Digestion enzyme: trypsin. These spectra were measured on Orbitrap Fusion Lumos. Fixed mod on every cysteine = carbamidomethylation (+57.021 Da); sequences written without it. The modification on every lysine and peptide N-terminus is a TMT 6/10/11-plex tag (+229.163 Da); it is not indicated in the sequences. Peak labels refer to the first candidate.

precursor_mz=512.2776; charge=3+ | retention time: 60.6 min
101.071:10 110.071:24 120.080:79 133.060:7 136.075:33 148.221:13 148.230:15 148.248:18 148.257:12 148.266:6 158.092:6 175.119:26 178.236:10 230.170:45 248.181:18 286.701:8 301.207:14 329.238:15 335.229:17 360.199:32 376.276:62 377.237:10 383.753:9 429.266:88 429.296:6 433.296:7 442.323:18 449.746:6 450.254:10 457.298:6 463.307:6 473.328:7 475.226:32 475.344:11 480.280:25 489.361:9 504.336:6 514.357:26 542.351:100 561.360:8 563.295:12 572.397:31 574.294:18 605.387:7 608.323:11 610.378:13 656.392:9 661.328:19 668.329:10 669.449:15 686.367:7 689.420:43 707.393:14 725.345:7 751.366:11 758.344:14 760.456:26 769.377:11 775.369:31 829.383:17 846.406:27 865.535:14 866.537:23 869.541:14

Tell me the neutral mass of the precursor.
By the relation M = (m/z − 1.00728) × 3, M is 1533.811 Da.

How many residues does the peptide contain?
It has 12 residues.

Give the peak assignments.
y1 175.119
y3 360.199
y4 475.226
y5 574.294
y6 661.328
y7 775.369
y8 846.406
b1 301.207
b2 429.266
b3 542.351
b4 689.420
b5 760.456
y1-NH3 158.092
y7-NH3 758.344
y8-NH3 829.383
a3 514.357
imm(Q) 101.071
imm(F) 120.080
intact tag 230.170

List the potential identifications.
AQIFANSVDNAR (0.99)

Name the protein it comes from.
IF rod domain-containing protein (KRT18, A0ABI8AM73), residues 138 to 149.

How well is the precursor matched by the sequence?
Computed m/z 512.2774, giving +0.5 ppm error.